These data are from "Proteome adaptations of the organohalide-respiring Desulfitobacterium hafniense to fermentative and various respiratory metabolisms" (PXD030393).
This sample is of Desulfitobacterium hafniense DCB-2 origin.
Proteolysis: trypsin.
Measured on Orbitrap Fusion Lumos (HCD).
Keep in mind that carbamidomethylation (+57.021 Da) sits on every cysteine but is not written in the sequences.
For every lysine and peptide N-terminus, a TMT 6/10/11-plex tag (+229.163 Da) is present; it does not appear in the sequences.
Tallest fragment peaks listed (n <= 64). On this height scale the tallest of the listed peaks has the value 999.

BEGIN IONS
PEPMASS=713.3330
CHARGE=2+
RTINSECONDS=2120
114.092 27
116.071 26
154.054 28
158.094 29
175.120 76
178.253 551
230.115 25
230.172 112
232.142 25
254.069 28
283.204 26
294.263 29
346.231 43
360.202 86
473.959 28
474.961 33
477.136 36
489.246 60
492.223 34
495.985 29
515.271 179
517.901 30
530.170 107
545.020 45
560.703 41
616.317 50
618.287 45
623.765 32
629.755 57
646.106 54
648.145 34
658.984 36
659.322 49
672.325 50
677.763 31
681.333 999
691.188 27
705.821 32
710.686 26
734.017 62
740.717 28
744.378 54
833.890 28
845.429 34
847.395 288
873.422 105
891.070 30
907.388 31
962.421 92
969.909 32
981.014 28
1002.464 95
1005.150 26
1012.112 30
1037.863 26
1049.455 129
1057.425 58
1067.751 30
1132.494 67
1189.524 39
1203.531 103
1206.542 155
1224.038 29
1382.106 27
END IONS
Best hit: M(+15.99)SDTQEEQGR
Confidence: 99%
PTMs: oxidation on M1 | Calculated monoisotopic mass: 1424.6405 Da | From protein: Uncharacterized protein (Dhaf_4444, B8FVP7) | Residues: 87-96 | Taxon: Desulfitobacterium hafniense | Neutral mass: 1424.651 Da | Residues the ladder does not order: T4-Q5
What each peak is: y1 (175.120), y2 (232.142), y3 (360.202), y4 (489.246), y5 (618.287), y7 (847.395), y8 (962.421), y9 (1049.455), y1-NH3 (158.094), b3-CH4SO (515.271), b4-CH4SO (616.317), b5-CH4SO (744.378), b6-CH4SO (873.422), b7-CH4SO (1002.464), prec-CH4SO 2+ (681.333), intact tag (230.172)